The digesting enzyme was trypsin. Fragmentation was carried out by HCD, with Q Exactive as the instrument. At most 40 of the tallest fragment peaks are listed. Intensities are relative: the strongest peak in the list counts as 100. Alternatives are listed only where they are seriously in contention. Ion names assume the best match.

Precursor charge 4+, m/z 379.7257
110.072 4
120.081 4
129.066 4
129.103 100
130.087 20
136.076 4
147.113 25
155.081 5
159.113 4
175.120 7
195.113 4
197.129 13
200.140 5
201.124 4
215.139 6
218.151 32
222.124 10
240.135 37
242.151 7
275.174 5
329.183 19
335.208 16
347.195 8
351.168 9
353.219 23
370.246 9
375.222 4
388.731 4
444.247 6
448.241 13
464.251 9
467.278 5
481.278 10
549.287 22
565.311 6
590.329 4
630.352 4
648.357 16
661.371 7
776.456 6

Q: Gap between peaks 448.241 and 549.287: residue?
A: The two peaks differ by 101.046; this matches threonine (T), residue mass 101.048.

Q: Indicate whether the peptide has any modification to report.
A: No reportable modification.

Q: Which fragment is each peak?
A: 147.11 [y1], 218.15 [y2], 347.20 [y3], 448.24 [y4], 549.29 [y5], 648.36 [y6], 776.46 [y7], 388.73 [y7 2+], 370.25 [b3], 129.10 [y1-H2O], 130.09 [y1-NH3], 200.14 [y2-H2O], 201.12 [y2-NH3], 329.18 [y3-H2O], 444.25 [y8-H2O 2+], 565.31 [y10-NH3 2+], 240.14 [b2-NH3], 353.22 [b3-NH3], 481.28 [b4-NH3], 375.22 [parent-H2O 4+], 242.15 [LQ internal]

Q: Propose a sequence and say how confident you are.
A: QKLQLEKVTTEAK [99%]

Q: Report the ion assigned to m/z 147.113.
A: At m/z 147.113 the ion is y1, which denotes the last residue (K), charge 1+.